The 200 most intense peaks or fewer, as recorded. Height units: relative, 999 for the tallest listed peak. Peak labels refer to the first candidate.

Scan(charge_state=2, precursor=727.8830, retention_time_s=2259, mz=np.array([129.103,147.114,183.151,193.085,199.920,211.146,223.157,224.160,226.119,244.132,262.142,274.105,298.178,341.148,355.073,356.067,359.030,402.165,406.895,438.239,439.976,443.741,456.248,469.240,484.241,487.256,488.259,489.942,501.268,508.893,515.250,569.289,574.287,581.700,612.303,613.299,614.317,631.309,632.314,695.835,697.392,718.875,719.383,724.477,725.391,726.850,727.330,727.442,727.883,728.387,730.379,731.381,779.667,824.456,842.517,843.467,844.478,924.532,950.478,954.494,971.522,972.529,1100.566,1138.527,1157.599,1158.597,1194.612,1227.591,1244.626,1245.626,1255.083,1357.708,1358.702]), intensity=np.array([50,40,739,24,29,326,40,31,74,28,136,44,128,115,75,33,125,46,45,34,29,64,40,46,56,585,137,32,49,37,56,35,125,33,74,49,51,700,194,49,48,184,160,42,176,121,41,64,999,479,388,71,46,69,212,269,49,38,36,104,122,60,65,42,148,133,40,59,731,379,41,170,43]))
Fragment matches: 147.114: y1 +K, 262.142: y2 +D, 487.256: y4 +PQ, 574.287: y5 +S, 631.309: y6 +G, 730.379: y7 +V, 843.467: y8 +L, 971.522: y9 +Q, 1100.566: y10 +E, 1157.599: y11 +G, 1244.626: y12 +S, 1357.708: y13 +L, 211.146: b2 +PL, 298.178: b3 +S, 484.241: b5 +GE, 612.303: b6 +Q, 725.391: b7 +L, 824.456: b8 +V, 129.103: y1-H2O, 244.132: y2-H2O, 469.240: y4-H2O, 613.299: y6-H2O, 954.494: y9-NH3, 1227.591: y12-NH3, 183.151: a2, 456.248: a5, 697.392: a7, 718.875: prec-H2O++, 727.883: prec++, 226.119: int. PQ, 274.105: int. SGE, 341.148: int. PQD, 402.165: int. SGEQ, 488.259: y4 isotope, 632.314: y6 isotope, 719.383: prec-H2O++ isotope, 728.387: prec++ isotope, 731.381: y7 isotope, 844.478: y8 isotope, 972.529: y9 isotope, 1158.597: y11 isotope, 1245.626: y12 isotope, 1358.702: y13 isotope
Top hit: PLSGEQLVGSPQDK
Chance of being right: 99%
Modifications: none | Elemental formula: C62H103N17O23 | Theoretical neutral mass: 1453.7413 Da | Mass error: +7.0 ppm | Backbone bonds with an ion: 12 of 13

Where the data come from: The sample was taken from Homo sapiens. Fragmented using HCD.